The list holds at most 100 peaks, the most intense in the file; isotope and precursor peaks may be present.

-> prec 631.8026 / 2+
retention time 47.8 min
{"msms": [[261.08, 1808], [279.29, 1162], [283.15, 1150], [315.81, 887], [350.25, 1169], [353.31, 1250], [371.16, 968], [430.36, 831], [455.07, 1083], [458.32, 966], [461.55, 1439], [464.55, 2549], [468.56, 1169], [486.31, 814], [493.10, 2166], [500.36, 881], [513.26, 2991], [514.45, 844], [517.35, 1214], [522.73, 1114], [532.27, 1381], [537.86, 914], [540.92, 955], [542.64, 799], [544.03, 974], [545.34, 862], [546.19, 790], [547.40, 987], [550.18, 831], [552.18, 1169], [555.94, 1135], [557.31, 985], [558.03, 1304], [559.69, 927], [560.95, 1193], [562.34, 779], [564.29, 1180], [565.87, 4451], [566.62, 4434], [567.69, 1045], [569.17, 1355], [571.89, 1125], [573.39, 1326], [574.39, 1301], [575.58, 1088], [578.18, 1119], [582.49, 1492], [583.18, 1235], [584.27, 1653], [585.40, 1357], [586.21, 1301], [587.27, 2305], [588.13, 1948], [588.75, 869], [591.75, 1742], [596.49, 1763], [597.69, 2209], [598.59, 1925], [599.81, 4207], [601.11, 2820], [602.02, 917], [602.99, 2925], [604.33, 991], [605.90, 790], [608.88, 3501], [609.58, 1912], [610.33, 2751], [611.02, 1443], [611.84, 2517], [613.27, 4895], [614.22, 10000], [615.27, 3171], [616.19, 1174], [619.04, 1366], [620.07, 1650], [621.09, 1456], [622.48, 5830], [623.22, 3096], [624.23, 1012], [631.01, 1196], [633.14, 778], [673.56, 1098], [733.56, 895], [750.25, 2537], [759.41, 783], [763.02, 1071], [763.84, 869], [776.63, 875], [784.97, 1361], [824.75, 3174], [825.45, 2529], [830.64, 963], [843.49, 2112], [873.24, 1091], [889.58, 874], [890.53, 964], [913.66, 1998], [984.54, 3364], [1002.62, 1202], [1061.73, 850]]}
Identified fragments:
279.29 y2+ +M[Oxidation]L
350.25 y3+ +A
513.26 y4+ +Y
458.32 b4+
587.27 b5+ +E
750.25 b6+ +Y
984.54 b8+ +YA
430.36 a4+
622.48 prec-H2O++
514.45 y4+ M+1
Shortlist:
1. KSEIEYYAM[Oxidation]L | high
Modifications: oxidation on M9 | Formula: C57H87N11O19S | Calculated mass: 1261.5900 Da | Mass error: +0.5 ppm | Cleavages seen: 5 of 9 | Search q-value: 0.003 | Taxon: Mus musculus | Precursor neutral mass: 1261.591 Da

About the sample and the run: Sample: Mus musculus. Recorded for this sample: strain: embryonic stem cells; material: nuclear extract; genotype: wild type; treatment: anti-Elongin A antibody pull-down; extract: co-immunoprecipitation, in-gel trypsin digest. enzyme=trypsin. Fragment spectra were generated by CID and measured on LTQ Orbitrap Velos. Fragment m/z values are accurate only to about 0.5.